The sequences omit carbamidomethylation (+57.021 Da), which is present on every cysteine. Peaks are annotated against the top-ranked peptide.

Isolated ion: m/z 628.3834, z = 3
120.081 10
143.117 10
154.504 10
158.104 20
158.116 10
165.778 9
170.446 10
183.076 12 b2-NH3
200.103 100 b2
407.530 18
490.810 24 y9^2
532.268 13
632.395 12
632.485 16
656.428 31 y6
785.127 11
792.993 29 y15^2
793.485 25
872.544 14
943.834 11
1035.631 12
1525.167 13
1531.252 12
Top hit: AQVPPPLLSPQVPVSLLK
Match confidence: low
Alternative assignments: none
Neutral mass: 1882.128 Da

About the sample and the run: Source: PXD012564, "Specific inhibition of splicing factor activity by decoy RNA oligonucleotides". Material from Homo sapiens was analysed. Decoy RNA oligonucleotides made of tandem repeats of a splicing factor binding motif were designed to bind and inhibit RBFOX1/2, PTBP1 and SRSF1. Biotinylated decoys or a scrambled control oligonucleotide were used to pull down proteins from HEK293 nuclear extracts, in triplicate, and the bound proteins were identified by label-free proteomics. Experimental condition: strain: HEK293; material: nuclear extract; extract: biotinylated RNA oligonucleotide pull-down. Enzyme used for proteolysis: trypsin. Spectra were acquired on Q Exactive. Note that fragments of known charge are reported as if singly charged.